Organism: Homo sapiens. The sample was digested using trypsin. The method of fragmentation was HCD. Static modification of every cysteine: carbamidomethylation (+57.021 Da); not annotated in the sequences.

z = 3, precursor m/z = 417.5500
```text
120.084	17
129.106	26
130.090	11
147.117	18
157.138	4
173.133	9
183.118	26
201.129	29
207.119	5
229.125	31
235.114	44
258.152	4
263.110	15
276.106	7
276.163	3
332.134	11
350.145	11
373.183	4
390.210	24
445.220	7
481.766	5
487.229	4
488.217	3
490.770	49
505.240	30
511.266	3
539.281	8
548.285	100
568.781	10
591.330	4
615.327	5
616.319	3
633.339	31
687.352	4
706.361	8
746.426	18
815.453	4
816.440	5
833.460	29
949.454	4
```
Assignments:
390.210,a3
Peptide: (ac)-IDFSLKDNEK (confidence 0.60)
Precursor neutral mass: 1249.628 Da